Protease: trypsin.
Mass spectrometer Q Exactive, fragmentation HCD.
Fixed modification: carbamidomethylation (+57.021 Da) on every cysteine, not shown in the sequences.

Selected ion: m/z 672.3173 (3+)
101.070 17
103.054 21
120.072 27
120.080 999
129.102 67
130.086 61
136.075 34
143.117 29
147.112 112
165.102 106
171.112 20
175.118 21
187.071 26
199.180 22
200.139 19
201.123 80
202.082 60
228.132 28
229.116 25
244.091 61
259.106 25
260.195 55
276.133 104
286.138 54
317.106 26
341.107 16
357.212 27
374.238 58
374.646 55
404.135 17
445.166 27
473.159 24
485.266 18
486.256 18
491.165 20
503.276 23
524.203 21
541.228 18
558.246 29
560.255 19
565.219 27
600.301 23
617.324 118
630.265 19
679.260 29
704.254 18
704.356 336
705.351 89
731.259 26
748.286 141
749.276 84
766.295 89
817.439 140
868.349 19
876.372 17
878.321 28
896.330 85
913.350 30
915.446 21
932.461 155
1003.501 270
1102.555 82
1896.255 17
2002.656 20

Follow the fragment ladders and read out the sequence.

Neutral mass 2013.930 Da (precursor m/z 672.3173, 3+).

Here is the y series, read from the C-terminus and starting from water plus a proton (19.018):
y1 147.112: +128.094 = K
y2 260.195: +113.083 = L/I
y3 374.238: +114.043 = N
y4 503.276: +129.038 = E
y5 617.324: +114.048 = N
y6 704.356: +87.032 = S
y7 817.439: +113.083 = L/I
y8 932.461: +115.022 = D
y9 1003.501: +71.040 = A
y10 1102.555: +99.054 = V
Gap between the last y ion and the whole peptide (MH+): 912.38 = residues not identified by this step

b series, reading in from the N-terminus, initial value a proton (1.007):
b2 276.133: +275.126 = a gap that could be F + Q, or K + M(+15.99)
b(n) 565.219: +289.086 = a gap that could be C(+57.02) + E
b(n) 679.260: +114.041 = N
b(n) 766.295: +87.035 = S
b(n) 913.350: +147.055 = F

Partial sequence: (275.126 Da)(289.086 Da)NSFVADLSNENLK. L = Leu or Ile.

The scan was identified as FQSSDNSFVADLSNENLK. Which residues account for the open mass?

- FQ: calculated 275.127, observed 275.126
- SSD: calculated 289.091, observed 289.086
Calculated mass 2013.928 Da; observed 2013.930 Da.

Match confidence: 99%
Explained peaks:
147.112,y1
260.195,y2
374.238,y3
503.276,y4
617.324,y5
704.356,y6
817.439,y7
932.461,y8
1003.501,y9
1102.555,y10
276.133,b2
565.219,b5
679.260,b6
766.295,b7
913.350,b8
129.102,y1-H2O
130.086,y1-NH3
357.212,y3-NH3
485.266,y4-H2O
486.256,y4-NH3
600.301,y5-NH3
915.446,y8-NH3
259.106,b2-NH3
748.286,b7-H2O
749.276,b7-NH3
896.330,b8-NH3
143.117,internal VA-CO
171.112,internal VA
187.071,internal AD
200.139,internal NL-CO
201.123,internal LS
202.082,internal NS
228.132,internal NL
229.116,internal DL
244.091,internal NE
286.138,internal VAD
317.106,internal SDN
445.166,internal SNEN
101.070,immonium Q
120.080,immonium F